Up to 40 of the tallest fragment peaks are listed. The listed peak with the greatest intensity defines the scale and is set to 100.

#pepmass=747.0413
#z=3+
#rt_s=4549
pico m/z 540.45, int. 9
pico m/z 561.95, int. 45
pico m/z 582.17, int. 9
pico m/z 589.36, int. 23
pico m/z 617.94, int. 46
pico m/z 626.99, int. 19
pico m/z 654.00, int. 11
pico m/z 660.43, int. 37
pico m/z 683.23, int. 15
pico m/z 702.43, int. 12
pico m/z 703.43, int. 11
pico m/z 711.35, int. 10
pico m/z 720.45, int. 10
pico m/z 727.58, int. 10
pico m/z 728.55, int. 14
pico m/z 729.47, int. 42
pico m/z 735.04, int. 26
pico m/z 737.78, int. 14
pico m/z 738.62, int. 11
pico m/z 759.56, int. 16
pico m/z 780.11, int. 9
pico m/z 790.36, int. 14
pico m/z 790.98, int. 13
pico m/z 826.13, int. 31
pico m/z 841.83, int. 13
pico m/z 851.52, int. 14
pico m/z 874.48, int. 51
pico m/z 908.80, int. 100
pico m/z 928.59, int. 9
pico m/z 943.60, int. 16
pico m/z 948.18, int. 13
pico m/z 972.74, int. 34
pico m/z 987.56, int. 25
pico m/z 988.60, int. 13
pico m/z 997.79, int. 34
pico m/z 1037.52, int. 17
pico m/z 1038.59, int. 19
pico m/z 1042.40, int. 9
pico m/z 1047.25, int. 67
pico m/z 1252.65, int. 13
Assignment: QPAFLYMWGSALDVADEVVK
ID confidence: highly likely, 90%
Alternatives: none
Intensity explained: 53%
Bond coverage: 12 of 19
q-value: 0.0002
Observed mass: 2238.102 Da
Identified fragments: 1047.25 b19++; 874.48 y8; 617.94 b11-H2O++; 660.43 y6; 997.79 b18++; 826.13 b15++; 987.56 y9; 589.36 y5; 626.99 b11++; 1037.52 b8; 759.56 y7; 683.23 b12++; 790.36 b14++; 851.52 b7; 988.60 y9 isotope; 948.18 b17++; 1252.65 b11; 841.83 y15++; 702.43 b6-H2O; 720.45 b6

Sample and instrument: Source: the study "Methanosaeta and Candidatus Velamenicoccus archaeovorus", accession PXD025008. Sample conditions: run type: fraction series; organism: Methanosaeta and Candidatus Velamenicoccus archaeovorus (enrichment culture); material: cells; medium: methanogenic medium with limonene as carbon source; extract: 10 000 S pellet (10kS cells); fraction: gel slice 02. Digestion enzyme: trypsin. The instrument was LTQ Orbitrap Velos, and the fragmentation method was CID. The fragment scans are low resolution (about ±0.5 m/z).